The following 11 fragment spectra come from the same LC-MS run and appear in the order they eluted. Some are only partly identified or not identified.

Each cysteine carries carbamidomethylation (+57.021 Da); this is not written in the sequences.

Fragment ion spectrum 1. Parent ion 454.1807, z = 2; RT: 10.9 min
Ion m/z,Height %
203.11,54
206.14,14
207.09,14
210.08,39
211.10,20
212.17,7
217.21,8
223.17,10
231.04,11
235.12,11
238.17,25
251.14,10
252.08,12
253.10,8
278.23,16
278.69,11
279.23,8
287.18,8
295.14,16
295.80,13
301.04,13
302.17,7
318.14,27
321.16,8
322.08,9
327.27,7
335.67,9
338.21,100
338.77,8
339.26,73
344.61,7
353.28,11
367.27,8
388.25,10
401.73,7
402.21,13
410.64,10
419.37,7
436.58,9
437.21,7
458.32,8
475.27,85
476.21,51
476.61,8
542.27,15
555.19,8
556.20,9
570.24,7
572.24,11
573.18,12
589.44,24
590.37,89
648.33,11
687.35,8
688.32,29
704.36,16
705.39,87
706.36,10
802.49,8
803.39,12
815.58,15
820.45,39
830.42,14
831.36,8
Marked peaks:
ion	m/z
b2	203.11
y4^2	295.80
b3	318.14
y2-NH3	321.16
y2	338.21
y5^2	353.28
b6^2	367.27
y6-H2O^2	401.73
y3	475.27
a5	542.27
b5	570.24
y4	590.37
y5-H2O	687.35
y5-NH3	688.32
y5	705.39
y5 M+1	706.36
y6-H2O	802.49
y6	820.45
Putative IDs:
- SDDN[+0.9840]HYR	98%
PTMs: deamidation on N4; Formula: C36H50N12O16; Calculated mass: 906.3468 Da; Neutral mass: 906.347 Da; Residues the ladder does not order: none

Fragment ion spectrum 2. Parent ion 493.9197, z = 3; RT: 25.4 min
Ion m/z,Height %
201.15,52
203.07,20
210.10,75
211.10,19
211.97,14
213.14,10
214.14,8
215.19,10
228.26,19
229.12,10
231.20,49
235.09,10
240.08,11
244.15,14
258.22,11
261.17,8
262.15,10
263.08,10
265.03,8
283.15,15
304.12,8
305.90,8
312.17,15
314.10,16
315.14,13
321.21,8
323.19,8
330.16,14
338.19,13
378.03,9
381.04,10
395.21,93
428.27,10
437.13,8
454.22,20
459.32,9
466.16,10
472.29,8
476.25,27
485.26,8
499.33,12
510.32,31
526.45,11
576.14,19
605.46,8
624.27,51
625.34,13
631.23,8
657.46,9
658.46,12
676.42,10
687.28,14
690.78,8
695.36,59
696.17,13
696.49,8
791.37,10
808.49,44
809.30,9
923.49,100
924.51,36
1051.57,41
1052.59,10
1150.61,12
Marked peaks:
ion	m/z
b2	201.15
b3-H2O	312.17
y2-NH3	321.21
b3	330.16
y2	338.19
y3	395.21
y4	510.32
y9^2	526.45
y10^2	576.14
y5	624.27
y5 M+1	625.34
y12^2	690.78
y6	695.36
y6 M+1	696.17
y7-NH3	791.37
y7	808.49
y7 M+1	809.30
y8	923.49
y8 M+1	924.51
y9	1051.57
y9 M+1	1052.59
y10	1150.61
Putative IDs:
- VTQ[+0.9840]VKDLANDGYR	85%
- VTQVKDLAN[+0.9840]DGYR	5%
PTMs: deamidation on Q3; Formula: C63H102N18O23; Calculated mass: 1478.7365 Da; Neutral mass: 1478.737 Da; Residues the ladder does not order: Y12-R13

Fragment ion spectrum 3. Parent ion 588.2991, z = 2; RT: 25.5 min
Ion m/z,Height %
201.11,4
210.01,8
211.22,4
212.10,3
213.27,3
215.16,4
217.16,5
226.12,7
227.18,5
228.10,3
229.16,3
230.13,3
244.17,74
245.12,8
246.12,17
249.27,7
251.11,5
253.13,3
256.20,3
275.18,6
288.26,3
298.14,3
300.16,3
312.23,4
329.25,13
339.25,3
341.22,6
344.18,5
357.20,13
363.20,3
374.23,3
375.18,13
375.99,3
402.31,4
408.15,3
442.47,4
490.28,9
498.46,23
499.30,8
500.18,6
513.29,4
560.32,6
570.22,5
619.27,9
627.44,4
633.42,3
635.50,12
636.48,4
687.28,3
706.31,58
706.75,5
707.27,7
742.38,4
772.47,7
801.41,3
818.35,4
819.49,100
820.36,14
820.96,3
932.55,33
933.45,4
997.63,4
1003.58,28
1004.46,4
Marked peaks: nothing assigned
Putative IDs: not identified
Neutral mass: 1174.584 Da

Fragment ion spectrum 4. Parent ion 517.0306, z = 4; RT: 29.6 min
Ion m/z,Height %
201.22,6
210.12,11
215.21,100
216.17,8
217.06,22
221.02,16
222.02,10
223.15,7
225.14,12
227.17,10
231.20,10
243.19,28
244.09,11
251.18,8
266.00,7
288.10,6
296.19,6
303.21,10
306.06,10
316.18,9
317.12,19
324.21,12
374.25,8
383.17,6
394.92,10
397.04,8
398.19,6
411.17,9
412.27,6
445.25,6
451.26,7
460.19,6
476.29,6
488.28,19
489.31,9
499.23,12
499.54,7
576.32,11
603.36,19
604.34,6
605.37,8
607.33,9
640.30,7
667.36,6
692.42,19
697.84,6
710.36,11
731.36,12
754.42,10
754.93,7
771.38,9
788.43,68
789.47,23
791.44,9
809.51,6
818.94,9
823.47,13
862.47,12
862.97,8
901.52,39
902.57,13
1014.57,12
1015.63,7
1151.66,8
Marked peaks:
ion	m/z
a2	215.21
b2-H2O	225.14
b2	243.19
y2	303.21
b3-H2O	324.21
y3	374.25
y7^2	394.92
b4-H2O	411.17
y8^2	451.26
y4	488.28
y10^2	576.32
y5	603.36
y5 M+1	604.34
y12^2	697.84
y6	731.36
y13^2	754.42
y7-NH3	771.38
y7	788.43
y14^2	818.94
y15^2	862.47
y8	901.52
y8 M+1	902.57
y9	1014.57
y9 M+1	1015.63
y10	1151.66
Putative IDs:
- EIVSELN[+0.9840]KHIIGQDNAKR	98%
PTMs: deamidation on N7; Formula: C88H149N27O30; Calculated mass: 2064.0964 Da; Neutral mass: 2064.093 Da; Residues the ladder does not order: E1-I2, N7-K8, K17-R18

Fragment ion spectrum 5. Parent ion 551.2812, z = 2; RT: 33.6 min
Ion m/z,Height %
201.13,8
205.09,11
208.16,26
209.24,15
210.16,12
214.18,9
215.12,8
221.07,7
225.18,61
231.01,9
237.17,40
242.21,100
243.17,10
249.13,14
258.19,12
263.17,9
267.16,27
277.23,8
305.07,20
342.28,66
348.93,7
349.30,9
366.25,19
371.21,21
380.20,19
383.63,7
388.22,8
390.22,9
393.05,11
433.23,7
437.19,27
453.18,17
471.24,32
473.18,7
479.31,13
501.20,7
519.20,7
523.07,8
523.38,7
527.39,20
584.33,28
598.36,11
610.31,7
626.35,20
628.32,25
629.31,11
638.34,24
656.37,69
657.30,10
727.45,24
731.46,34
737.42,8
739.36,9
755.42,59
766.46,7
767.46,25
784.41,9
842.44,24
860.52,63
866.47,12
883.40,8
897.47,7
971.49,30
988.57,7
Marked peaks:
ion	m/z
y2	205.09
a2	214.18
b2-NH3	225.18
b2	242.21
y3	342.28
y6^2	366.25
b3	371.21
y4	471.24
b4-NH3	501.20
y5	584.33
y6	731.46
y7-H2O	842.44
y7	860.52
b7	897.47
y8-NH3	971.49
y8	988.57
Putative IDs:
- LQEFLQ[+0.9840]HVS	98%
PTMs: deamidation on Q6; Formula: C50H76N12O16; Calculated mass: 1100.5502 Da; Neutral mass: 1100.548 Da; Residues the ladder does not order: V8-S9

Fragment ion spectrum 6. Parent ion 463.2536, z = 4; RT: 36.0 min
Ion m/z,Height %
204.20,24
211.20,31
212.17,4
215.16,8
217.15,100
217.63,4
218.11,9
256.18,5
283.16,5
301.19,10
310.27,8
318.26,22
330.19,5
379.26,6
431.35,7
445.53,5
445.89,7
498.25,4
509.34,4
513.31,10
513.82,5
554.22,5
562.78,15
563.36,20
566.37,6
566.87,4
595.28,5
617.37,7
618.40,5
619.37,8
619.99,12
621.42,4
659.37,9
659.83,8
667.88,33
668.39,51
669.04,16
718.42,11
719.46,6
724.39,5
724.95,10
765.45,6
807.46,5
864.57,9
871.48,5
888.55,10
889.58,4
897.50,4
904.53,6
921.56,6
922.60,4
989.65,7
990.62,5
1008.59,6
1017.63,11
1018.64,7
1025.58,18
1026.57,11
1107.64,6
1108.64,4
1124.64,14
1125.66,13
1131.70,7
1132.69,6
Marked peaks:
ion	m/z
y2	204.20
b3-H2O	256.18
y3-NH3	301.19
y3	318.26
y4	431.35
b5-H2O	498.25
y8^2	513.31
y9^2	562.78
b6-H2O	595.28
y10^2	619.37
y11^2	667.88
y12^2	724.39
b8-H2O	807.46
y7-NH3	871.48
y7	888.55
y7 M+1	889.58
y8-NH3	1008.59
y8	1025.58
y8 M+1	1026.57
y9-NH3	1107.64
y9-NH3 M+1	1108.64
y9	1124.64
y9 M+1	1125.66
Putative IDs:
- SVSELPIVHRDWLNGK	90%
PTMs: none; Formula: C83H132N24O24; Calculated mass: 1848.9846 Da; Neutral mass: 1848.985 Da; Residues the ladder does not order: S1-E4, R10-W12, G15-K16

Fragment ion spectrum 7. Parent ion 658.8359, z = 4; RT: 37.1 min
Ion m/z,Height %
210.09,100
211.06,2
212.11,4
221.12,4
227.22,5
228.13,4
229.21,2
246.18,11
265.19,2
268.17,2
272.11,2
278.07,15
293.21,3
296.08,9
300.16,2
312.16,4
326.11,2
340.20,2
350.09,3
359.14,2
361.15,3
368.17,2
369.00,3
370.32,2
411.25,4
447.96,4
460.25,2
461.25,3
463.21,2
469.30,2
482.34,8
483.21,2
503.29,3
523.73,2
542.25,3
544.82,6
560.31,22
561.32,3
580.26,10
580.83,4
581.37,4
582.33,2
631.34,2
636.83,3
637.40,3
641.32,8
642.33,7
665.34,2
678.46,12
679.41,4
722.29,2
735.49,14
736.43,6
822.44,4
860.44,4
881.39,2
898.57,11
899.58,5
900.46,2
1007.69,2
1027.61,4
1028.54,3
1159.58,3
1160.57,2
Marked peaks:
ion	m/z
y2	312.16
y3	411.25
y4	482.34
y4 M+1	483.21
b10^2	544.82
b11^2	580.26
b12^2	636.83
y6	678.46
y6 M+1	679.41
y7	735.49
y7 M+1	736.43
b8	860.44
y8	898.57
y8 M+1	899.58
y9	1027.61
y9 M+1	1028.54
b11	1159.58
b11 M+1	1160.57
Putative IDs:
- IAGHHSQ[+0.9840]QIDAILGYEYGPVAVHR	50%
- IAGHHSQQ[+0.9840]IDAILGYEYGPVAVHR	45%
Neutral mass: 2631.314 Da

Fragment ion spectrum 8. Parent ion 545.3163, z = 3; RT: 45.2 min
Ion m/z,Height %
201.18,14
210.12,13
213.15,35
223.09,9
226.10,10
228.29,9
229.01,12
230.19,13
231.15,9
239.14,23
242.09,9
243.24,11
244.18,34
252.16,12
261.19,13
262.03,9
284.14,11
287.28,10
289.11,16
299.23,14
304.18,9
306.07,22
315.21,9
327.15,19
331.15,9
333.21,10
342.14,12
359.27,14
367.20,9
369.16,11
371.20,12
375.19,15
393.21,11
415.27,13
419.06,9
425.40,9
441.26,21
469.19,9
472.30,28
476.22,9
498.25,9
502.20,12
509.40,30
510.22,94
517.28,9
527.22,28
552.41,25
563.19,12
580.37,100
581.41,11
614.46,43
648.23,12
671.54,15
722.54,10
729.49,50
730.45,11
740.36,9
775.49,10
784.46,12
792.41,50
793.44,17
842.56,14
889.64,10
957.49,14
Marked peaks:
ion	m/z
b2	299.23
y3	359.27
y4	472.30
b4	509.40
a5	552.41
b5	580.37
b5 M+1	581.41
y6	614.46
y7	729.49
b7	792.41
b7 M+1	793.44
y8	842.56
y9	957.49
Putative IDs:
- [+43.0058]-RVPLAPDIDAAIIAR	80%
Neutral mass: 1632.927 Da

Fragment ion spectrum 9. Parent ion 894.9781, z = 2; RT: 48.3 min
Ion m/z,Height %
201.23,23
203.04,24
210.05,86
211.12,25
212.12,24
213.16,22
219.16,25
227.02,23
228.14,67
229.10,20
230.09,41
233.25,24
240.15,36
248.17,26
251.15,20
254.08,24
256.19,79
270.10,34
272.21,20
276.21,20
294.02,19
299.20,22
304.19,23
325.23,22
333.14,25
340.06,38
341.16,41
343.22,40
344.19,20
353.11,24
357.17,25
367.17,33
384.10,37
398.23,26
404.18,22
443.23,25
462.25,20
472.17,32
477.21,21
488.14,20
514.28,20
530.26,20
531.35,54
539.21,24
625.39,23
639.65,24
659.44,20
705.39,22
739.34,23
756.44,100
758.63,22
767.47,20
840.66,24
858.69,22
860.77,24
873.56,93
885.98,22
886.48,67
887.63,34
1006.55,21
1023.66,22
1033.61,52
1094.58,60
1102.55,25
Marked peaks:
ion	m/z
a2	228.14
b2	256.19
y2	304.19
b3-NH3	367.17
b4-NH3 or y4-NH3	514.28
y4 or b4	531.35
y5	659.44
y6	756.44
y12^2	767.47
precursor-H2O^2	885.98
b8	1033.61
Putative IDs:
- [+43.0058]-IVQFFAQRPQVQER	35%
Neutral mass: 1787.942 Da

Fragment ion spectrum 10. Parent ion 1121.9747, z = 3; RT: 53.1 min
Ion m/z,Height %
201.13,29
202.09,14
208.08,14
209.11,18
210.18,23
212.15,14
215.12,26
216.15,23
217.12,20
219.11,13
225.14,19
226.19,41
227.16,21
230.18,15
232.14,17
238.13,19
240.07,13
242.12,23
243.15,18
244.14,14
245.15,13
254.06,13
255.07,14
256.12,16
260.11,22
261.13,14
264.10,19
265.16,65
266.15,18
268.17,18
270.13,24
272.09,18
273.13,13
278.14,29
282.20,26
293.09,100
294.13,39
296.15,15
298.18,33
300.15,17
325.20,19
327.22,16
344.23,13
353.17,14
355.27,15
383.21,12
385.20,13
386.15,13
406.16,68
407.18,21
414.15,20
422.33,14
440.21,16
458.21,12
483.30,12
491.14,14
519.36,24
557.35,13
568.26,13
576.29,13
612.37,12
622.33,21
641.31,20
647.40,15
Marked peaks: nothing assigned
Putative IDs: no reliable match
Neutral mass: 3362.902 Da

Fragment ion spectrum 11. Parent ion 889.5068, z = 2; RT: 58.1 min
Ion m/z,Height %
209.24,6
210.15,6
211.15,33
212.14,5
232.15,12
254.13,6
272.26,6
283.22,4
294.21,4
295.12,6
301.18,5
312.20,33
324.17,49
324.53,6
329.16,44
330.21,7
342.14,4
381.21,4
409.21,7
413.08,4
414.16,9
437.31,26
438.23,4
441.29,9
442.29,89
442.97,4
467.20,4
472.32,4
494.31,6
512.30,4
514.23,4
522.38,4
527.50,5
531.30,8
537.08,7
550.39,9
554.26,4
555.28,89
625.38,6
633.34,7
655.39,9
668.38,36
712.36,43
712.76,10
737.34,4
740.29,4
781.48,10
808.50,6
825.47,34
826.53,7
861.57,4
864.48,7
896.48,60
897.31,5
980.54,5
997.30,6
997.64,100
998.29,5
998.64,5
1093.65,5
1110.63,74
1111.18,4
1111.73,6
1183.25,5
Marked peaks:
ion	m/z
b2	232.15
y2-H2O	294.21
y2-NH3	295.12
a3	301.18
y2	312.20
b3	329.16
a4	414.16
y3	441.29
b4	442.29
y4	554.26
b5	555.28
y5	655.39
b6	668.38
y6	712.36
b7	781.48
y7-NH3	808.50
y7	825.47
y7 M+1	826.53
b8-H2O	864.48
y8	896.48
y8 M+1	897.31
y9-NH3	980.54
y9	997.64
y10-NH3	1093.65
y10	1110.63
Putative IDs:
- [+43.0058]-GMPILLLTALGTIEHR	90%
PTMs: carbamylation on the N-terminus; Formula: C79H136N22O22S; Calculated mass: 1776.9920 Da; Neutral mass: 1776.999 Da; Residues the ladder does not order: G1-M2, H15-R16

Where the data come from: The protein sample was treated with trypsin for digestion. Fragmented by HCD. Fragment tolerance: 0.5 m/z.